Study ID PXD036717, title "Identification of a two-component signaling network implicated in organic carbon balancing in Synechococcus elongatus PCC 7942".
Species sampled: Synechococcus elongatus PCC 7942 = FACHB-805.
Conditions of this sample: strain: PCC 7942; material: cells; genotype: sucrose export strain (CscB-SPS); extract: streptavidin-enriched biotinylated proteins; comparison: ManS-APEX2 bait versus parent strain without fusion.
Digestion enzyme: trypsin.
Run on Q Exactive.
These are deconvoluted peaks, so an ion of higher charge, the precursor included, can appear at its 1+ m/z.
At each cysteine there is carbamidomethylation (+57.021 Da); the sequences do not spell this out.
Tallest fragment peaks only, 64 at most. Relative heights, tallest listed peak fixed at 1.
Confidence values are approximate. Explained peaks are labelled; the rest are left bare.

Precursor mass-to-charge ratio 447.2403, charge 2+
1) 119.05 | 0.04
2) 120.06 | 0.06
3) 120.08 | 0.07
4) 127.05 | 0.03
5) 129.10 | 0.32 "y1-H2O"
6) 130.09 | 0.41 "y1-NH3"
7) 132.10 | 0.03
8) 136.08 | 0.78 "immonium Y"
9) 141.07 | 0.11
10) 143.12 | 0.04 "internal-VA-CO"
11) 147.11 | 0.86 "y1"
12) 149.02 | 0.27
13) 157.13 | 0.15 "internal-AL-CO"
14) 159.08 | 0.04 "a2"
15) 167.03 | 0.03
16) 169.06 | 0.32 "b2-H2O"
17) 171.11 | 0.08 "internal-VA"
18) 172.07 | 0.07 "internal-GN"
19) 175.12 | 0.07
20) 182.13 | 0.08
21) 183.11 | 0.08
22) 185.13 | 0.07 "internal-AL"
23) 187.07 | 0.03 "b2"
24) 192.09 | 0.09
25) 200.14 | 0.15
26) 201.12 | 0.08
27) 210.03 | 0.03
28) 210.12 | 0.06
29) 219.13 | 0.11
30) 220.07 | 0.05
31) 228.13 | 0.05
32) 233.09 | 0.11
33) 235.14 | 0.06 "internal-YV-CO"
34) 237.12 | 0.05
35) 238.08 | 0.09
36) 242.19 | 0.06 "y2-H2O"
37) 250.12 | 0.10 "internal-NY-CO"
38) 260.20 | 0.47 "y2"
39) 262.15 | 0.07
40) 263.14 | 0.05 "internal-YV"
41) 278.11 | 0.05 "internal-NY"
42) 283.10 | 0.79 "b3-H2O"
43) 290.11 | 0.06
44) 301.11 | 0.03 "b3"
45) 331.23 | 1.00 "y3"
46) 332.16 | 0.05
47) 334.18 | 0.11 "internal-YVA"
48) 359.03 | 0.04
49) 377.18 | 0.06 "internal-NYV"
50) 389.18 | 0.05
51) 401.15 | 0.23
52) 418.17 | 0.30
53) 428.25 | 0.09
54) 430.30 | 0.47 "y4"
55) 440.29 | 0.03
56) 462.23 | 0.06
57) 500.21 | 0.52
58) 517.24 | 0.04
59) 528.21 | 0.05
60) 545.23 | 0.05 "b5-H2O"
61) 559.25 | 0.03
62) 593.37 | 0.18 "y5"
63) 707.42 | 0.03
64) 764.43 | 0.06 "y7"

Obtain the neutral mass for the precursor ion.
By the relation M = (m/z − 1.00728) × 2, M is 892.466 Da.

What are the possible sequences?
EGNYVALK
Estimated confidence: confident, 99%
Runners-up: n/a

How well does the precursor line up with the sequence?
Theoretical m/z 447.2400; mass error +0.7 ppm.